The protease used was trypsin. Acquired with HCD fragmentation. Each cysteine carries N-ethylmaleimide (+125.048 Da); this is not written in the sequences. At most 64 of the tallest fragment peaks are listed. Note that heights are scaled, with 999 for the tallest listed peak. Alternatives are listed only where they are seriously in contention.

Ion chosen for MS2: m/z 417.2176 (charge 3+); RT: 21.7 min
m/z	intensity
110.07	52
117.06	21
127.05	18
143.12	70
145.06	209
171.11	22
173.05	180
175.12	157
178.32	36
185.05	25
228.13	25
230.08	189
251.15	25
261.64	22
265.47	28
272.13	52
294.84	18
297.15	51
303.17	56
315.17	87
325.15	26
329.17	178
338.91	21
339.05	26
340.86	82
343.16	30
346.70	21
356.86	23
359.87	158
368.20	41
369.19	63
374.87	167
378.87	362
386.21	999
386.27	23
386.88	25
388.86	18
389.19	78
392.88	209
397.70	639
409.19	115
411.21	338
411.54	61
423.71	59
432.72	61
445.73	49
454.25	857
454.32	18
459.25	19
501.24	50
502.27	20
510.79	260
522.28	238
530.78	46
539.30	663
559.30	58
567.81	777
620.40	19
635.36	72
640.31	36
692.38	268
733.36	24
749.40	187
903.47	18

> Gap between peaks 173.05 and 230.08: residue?
For a gap of 57.03, the match is glycine (G), with residue mass 57.02.

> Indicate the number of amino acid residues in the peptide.
11 residues in total.

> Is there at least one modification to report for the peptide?
Yes, deamidation on N1.

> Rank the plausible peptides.
N[Deamidated]GGLLHRDPNR (99%)

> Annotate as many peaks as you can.
175.12 is y1 +R | 386.21 is y3 +PN | 501.24 is y4 +D | 329.17 is y5²⁺ +R | 397.70 is y6²⁺ +H | 454.25 is y7²⁺ +L | 510.79 is y8²⁺ +L | 340.86 is y8³⁺ | 539.30 is y9²⁺ +G | 359.87 is y9³⁺ | 567.81 is y10²⁺ +G | 378.87 is y10³⁺ | 173.05 is b2 +N[Deamidated]G | 230.08 is b3 +G | 343.16 is b4 +L | 297.15 is b6²⁺ +LH | 749.40 is b7 +R | 432.72 is b8²⁺ +D | 272.13 is y2-NH3 | 368.20 is y3-H2O | 369.19 is y3-NH3 | 640.31 is y5-NH3 | 389.19 is y6-NH3²⁺ | 445.73 is y7-NH3²⁺ | 502.27 is y8-NH3²⁺ | 530.78 is y9-NH3²⁺ | 559.30 is y10-NH3²⁺ | 325.15 is b4-H2O | 423.71 is b8-H2O²⁺ | 145.06 is a2 | 315.17 is a4 | 411.21 is prec-H2O³⁺ | 411.54 is prec-NH3³⁺ | 143.12 is int(GL-CO) | 171.11 is int(GL) | 228.13 is int(GGL) | 251.15 is int(LH) | 409.19 is int(HRD) | 522.28 is int(LHRD) | 110.07 is immonium H